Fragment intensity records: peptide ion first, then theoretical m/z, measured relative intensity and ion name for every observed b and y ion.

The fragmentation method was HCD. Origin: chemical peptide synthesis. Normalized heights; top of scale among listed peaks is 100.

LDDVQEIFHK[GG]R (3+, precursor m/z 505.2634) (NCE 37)
175.119 (I=25) "y1", 229.118 (I=17) "b2", 277.662 (I=8) "y3^2+", 344.145 (I=15) "b3", 351.196 (I=11) "y4^2+", 407.738 (I=4) "y5^2+", 417.257 (I=31) "y2", 472.259 (I=2) "y6^2+", 536.288 (I=8) "y7^2+", 554.316 (I=52) "y3"
585.823 (I=8) "y8^2+", 643.336 (I=8) "y9^2+", 700.849 (I=7) "y10^2+", 701.384 (I=100) "y4", 814.468 (I=63) "y5", 943.511 (I=64) "y6", 1071.569 (I=36) "y7"

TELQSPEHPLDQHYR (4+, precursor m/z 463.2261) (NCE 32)
175.119 (I=19) "y1", 231.098 (I=71) "b2", 238.124 (I=7) "y3^2+", 302.154 (I=7) "y4^2+", 310.159 (I=3) "y7^3+", 338.182 (I=20) "y2", 344.182 (I=5) "b3", 355.846 (I=6) "y8^3+", 359.667 (I=2) "y5^2+", 416.209 (I=5) "y6^2+"
431.211 (I=22) "y10^3+", 460.221 (I=11) "y11^3+", 464.735 (I=51) "y7^2+", 475.241 (I=15) "y3", 533.265 (I=42) "y8^2+", 597.786 (I=8) "y9^2+", 603.300 (I=26) "y4", 646.313 (I=47) "y10^2+", 689.829 (I=53) "y11^2+", 718.327 (I=21) "y5"
753.858 (I=4) "y12^2+", 831.411 (I=14) "y6", 928.464 (I=100) "y7", 1065.522 (I=8) "y8", 1194.565 (I=3) "y9", 1291.618 (I=2) "y10"

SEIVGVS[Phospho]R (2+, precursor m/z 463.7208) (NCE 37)
175.119 (I=19) "y1", 217.082 (I=100) "b2", 330.166 (I=11) "b3", 498.207 (I=6) "y4", 597.276 (I=5) "y5"